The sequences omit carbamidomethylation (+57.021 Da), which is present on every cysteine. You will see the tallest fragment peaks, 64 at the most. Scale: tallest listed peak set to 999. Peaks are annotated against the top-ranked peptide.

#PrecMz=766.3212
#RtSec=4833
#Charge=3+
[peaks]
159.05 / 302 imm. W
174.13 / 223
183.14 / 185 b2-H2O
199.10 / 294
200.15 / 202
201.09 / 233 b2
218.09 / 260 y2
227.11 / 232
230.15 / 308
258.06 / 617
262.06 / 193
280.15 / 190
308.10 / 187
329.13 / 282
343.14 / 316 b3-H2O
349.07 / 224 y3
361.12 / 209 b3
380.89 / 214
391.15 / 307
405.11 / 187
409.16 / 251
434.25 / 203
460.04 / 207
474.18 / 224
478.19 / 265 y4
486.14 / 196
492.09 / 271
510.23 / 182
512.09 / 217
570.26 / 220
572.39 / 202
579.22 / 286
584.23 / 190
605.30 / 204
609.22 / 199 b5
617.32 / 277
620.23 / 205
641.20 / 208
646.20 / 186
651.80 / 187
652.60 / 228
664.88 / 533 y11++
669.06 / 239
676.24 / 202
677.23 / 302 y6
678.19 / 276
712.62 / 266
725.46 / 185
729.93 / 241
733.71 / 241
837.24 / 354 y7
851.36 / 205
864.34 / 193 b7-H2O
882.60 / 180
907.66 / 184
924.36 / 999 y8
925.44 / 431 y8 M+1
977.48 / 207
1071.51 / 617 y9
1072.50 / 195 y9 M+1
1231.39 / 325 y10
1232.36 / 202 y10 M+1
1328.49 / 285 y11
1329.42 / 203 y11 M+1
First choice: VTCFTSWSPCFSCAQEMAK
Confidence: 99%
Alternatives: -
PTMs: only the fixed ones
Formula: C98H145N25O31S4
Monoisotopic mass: 2295.9421 Da
Intensity explained: 41%
Source protein: DNA dC->dU-editing enzyme APOBEC-3G (APOBEC3G, Q9HC16)
Residues: 279-297
Precursor neutral mass: 2295.942 Da

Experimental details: The sample was prepared from Homo sapiens. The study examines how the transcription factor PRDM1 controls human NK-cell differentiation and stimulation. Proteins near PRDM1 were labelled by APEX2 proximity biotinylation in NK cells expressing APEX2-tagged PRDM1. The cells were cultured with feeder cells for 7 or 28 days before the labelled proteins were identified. The sample: material: primary NK cells; treatment: feeder cell co-culture; time: 28 days. Cleavage enzyme: trypsin. The peptide ions were fragmented by HCD; the mass spectrometer was Orbitrap Fusion Lumos. The fragment scans are low resolution (about ±0.5 m/z).